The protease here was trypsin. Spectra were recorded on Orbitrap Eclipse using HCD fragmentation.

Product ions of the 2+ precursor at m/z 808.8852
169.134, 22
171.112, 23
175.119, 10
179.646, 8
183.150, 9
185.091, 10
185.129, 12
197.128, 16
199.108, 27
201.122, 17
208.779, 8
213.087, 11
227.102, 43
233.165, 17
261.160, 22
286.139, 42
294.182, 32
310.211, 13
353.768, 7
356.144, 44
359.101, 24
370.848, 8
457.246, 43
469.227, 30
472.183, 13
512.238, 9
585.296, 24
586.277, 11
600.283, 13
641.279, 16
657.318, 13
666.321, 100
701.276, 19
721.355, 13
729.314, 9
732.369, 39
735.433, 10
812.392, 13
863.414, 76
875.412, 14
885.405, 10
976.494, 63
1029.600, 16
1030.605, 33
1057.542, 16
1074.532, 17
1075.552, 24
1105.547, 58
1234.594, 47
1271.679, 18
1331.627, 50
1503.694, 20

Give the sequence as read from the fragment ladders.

From precursor m/z 808.8852 and charge 2+, the neutral mass comes to 1615.756 Da.

y ladder, starting at 19.018 for water plus a proton, read from the C-terminus:
y2 294.182: +275.164 = tentatively F + K, order unknown
y3 457.246: +163.064 = Y
y4 585.296: +128.050 = Q
y5 732.369: +147.073 = F
y6 863.414: +131.045 = M
y7 976.494: +113.080 = L/I
y8 1105.547: +129.053 = E
y9 1234.594: +129.047 = E
y 1503.694: +269.100 = a gap, left open
The whole peptide (MH+) lies 113.07 above the last y ion, matching L/I

b series, N-terminal residue first, counted from a proton (1.007):
b2 171.112: +170.105 = tentatively A + V, or G + L/I, order unknown
b3 286.139: +115.027 = D
b5 512.238: +226.099 = tentatively E + P, order unknown
b6 641.279: +129.041 = E
b8 885.405: +244.126 = tentatively F + P, or L/I + M, order unknown

Given the precursor mass, the b ion at 171.112 and the y ion at 1503.694 break bonds that are 57.04 apart: G
Given the precursor mass, the b ion at 286.139 and the y ion at 1234.594 break bonds that are 97.04 apart: P

Combined: LGDPEELMFQY[275.164]. These steps give only the mass of each gap. L is written for L/I.

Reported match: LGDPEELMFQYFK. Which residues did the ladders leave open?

Gap 275.164 -> FK (275.163)
Peptide mass: 1615.759 Da (calculated).

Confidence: confident, 99%
Explained peaks: 666.321 = y10 2+, 863.414 = y6, 976.494 = y7, 1105.547 = y8, 1331.627 = y10, 1234.594 = y9, 356.144 = internal PEE, 227.102 = internal PE, 457.246 = y3, 286.139 = b3, 732.369 = y5, 294.182 = y2, 469.227 = internal PEEL, 199.108 = internal PE-CO, 585.296 = y4, 171.112 = b2, 1503.694 = y12, 641.279 = b6, 657.318 = y10-H2O 2+, 213.087 = internal DP, 885.405 = b8, 185.091 = internal DP-CO, 512.238 = b5